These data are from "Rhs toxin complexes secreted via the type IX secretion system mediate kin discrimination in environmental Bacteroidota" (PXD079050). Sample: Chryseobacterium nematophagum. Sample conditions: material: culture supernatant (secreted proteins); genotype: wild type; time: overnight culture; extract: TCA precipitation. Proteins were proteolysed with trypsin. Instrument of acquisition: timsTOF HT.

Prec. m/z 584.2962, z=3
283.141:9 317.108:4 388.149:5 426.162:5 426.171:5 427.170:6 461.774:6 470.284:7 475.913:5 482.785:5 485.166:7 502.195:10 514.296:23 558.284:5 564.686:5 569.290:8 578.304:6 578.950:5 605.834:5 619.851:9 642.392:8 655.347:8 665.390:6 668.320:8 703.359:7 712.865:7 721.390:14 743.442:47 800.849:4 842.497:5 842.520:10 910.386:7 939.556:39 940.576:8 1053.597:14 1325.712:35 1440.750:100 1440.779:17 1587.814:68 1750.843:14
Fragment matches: 514.296 y5, 642.392 y6, 743.442 y7, 842.520 y8, 939.556 y9, 470.284 y9^2, 1053.597 y10, 619.851 y12^2, 1325.712 y13, 1440.750 y14, 1587.814 y15, 426.162 b3, 461.774 y9-NH3^2, 283.141 a2, 578.304 precursor-H2O^3, 317.108 internal DSN, 388.149 internal DSNA
Assignment: YFDSNANPVTKPAAQK
Certainty: 0.99
Alternative assignments: none found
PTMs: none; Elemental formula: C78H119N21O25; Calculated monoisotopic mass: 1749.8686 Da; Precursor mass error: -1.0 ppm; Intensity explained: 70%; Order not fixed by the main ion series: N5-A6, P12-K16